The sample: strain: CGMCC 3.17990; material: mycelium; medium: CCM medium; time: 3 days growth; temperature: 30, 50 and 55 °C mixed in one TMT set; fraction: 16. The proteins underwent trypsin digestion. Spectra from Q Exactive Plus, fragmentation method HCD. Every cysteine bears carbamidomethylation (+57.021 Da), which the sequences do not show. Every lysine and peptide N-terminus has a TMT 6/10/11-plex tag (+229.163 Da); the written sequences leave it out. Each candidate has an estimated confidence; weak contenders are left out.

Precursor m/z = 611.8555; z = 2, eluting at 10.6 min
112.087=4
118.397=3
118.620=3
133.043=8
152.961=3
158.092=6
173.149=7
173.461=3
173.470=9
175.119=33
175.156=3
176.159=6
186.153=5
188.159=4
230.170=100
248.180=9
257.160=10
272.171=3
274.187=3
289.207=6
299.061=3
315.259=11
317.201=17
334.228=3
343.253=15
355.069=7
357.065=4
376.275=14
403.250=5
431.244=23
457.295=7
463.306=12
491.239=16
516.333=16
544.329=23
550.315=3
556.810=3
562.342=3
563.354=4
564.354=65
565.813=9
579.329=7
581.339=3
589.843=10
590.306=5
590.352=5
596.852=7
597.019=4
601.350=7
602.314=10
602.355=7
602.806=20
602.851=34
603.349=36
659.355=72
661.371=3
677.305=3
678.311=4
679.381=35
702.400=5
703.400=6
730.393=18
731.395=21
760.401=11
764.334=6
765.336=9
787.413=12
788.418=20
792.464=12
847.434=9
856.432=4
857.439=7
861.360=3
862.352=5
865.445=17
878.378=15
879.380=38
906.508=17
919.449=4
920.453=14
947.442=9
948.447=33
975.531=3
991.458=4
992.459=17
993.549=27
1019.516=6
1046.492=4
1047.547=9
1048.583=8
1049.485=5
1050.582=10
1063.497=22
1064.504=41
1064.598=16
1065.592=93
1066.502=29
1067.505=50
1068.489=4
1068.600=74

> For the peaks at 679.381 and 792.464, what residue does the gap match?
The residue mass of leucine or isoleucine (L/I) is 113.084, which matches the gap of 113.083.

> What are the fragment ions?
cleaved tag = 230.170 | a1+ = 289.207 | b1+ = 317.201 | y1+ = 376.275 | a2+ = 403.250 | b2+ = 431.244 | y2+ = 463.306 | a3+ = 516.333 | b3+ = 544.329 | y3+ = 564.354 | parent-H2O++ = 602.851 | parent-H2O++ isotope = 603.349 | b4+ = 659.355 | y4-H2O+ = 661.371 | y4+ = 679.381 | b5+ = 760.401 | y5+ = 792.464 | b6+ = 847.434 | y6+ = 906.508

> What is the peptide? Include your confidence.
SNIDTSK
Probability correct: 0.99

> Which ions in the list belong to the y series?
y1, y2, y3, y4, y5 and y6.

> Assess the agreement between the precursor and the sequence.
The calculated m/z equals 611.8558; accordingly, the error equals -0.5 ppm.

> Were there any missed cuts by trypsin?
No.

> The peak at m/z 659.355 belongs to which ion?
m/z 659.355, ion b4+, the first 4 residues (SNID), charge 1+.